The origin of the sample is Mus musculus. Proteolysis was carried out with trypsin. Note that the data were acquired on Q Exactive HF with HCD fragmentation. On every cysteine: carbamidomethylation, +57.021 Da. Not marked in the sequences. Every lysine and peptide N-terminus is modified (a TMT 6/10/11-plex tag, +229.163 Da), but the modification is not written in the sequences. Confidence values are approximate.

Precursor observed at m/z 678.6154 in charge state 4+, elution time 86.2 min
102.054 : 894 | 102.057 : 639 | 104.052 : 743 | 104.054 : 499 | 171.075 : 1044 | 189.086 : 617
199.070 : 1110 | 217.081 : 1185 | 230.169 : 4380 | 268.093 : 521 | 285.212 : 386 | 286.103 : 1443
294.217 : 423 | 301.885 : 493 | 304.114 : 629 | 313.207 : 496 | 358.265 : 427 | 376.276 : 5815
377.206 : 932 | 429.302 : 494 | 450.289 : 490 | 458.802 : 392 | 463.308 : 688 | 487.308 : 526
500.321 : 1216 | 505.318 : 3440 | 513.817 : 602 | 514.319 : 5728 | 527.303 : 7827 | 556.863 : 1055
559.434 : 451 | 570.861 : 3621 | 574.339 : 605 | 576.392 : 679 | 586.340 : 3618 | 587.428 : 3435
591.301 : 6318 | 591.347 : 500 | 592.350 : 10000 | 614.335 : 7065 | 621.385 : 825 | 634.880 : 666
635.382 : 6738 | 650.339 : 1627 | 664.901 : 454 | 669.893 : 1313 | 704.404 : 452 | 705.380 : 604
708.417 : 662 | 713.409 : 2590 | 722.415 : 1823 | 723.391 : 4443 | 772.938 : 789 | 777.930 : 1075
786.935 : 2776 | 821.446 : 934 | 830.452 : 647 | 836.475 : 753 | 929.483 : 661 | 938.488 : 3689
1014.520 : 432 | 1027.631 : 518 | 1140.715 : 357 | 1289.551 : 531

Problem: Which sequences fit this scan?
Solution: KPGTGQLESSESTDLMSEK
Confidence: very high, 99%
Alternative assignments: n/a

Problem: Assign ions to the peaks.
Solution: 376.276 [y1 +K], 505.318 [y2 +E], 592.350 [y3 +S], 723.391 [y4 +M], 836.475 [y5 +L], 587.428 [b1 +K], 294.217 [b1^2+], 450.289 [b5^2+], 1027.631 [b6 +Q], 514.319 [b6^2+], 1140.715 [b7 +L], 570.861 [b7^2+], 635.382 [b8^2+ +E], 722.415 [b10^2+ +SS], 786.935 [b11^2+ +E], 830.452 [b12^2+ +S], 938.488 [b14^2+ +TD], 358.265 [y1-H2O], 487.308 [y2-H2O], 574.339 [y3-H2O], 705.380 [y4-H2O], 669.893 [b9-H2O^2+], 713.409 [b10-H2O^2+], 777.930 [b11-H2O^2+], 821.446 [b12-H2O^2+], 929.483 [b14-H2O^2+], 559.434 [a1], 171.075 [internal ST-H2O], 189.086 [internal ST], 199.070 [internal ES-H2O], 217.081 [internal ES], 286.103 [internal ESS-H2O], 304.114 [internal ESS], 102.054 [imm(E)], 104.052 [imm(M)], 230.169 [intact tag]